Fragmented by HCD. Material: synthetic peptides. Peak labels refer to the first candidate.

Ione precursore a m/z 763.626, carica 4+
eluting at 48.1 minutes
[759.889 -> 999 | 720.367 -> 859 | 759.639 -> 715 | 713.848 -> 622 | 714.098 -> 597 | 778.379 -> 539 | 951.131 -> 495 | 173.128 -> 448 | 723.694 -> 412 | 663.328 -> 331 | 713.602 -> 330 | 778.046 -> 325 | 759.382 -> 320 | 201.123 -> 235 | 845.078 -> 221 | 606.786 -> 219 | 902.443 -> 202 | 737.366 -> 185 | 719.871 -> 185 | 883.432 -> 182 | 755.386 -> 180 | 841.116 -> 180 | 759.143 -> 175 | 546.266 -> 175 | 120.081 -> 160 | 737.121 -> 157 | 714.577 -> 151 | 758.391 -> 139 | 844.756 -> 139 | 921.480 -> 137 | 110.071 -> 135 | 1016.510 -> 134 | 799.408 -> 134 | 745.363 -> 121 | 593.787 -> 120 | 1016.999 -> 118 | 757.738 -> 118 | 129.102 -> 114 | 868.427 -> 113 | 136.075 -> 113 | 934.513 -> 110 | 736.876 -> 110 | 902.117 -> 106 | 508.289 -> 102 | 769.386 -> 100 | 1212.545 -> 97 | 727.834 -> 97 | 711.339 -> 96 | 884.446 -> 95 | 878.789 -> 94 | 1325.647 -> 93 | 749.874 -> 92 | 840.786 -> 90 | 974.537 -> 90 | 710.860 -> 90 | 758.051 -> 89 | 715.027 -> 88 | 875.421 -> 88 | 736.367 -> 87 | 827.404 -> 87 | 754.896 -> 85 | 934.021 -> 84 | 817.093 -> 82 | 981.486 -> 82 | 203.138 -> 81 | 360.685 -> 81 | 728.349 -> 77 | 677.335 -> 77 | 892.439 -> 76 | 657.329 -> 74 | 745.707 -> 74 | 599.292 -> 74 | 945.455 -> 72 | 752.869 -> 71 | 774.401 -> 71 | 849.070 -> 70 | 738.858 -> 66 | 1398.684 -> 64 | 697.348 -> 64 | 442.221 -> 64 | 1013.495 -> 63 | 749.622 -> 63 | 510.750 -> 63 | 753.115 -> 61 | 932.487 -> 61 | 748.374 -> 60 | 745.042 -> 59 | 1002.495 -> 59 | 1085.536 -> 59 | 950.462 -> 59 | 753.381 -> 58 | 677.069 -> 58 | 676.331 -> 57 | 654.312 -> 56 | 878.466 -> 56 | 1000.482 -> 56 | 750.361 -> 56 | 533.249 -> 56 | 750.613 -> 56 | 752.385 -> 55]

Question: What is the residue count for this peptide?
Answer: It has 26 residues.

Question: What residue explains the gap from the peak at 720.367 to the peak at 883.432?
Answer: With a residue mass of 163.063, tyrosine (Y) matches the gap of 163.065.

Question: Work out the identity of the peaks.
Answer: Imm-H at 110.071; Imm-F at 120.081; Imm-Y at 136.075; a2 at 173.128; b2 at 201.123; y6 2+ at 360.685; y7 2+ at 442.221; y4 at 508.289; y8 2+ at 510.750; y9 2+ at 546.266; y11 2+ at 654.312; b6 at 657.329; y24 4+ at 713.602; y24 4+ isotope at 713.848; y24 4+ 2nd isotope at 714.098; y6 at 720.367; b19 3+ at 723.694; y12 2+ at 727.834; b13-H2O 2+ at 754.896; b13-NH3 2+ at 755.386; precursor-NH3 4+ at 759.382; precursor-NH3 4+ isotope at 759.639; precursor-NH3 4+ 2nd isotope at 759.889; b20 3+ at 778.046; b20 3+ isotope at 778.379; b14 2+ at 799.408; y14 2+ at 827.404; y21 3+ at 844.756; y22 3+ at 868.427; y7 at 883.432; y23 3+ at 902.117; y24 3+ at 951.131; y8-H2O at 1002.495; b18 2+ at 1016.510; b12 at 1398.684

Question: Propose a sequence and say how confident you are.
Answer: TVFTAHQLEELEKAFSEAHYPDVYAR
Chance of being right: 99%
Other possibilities: -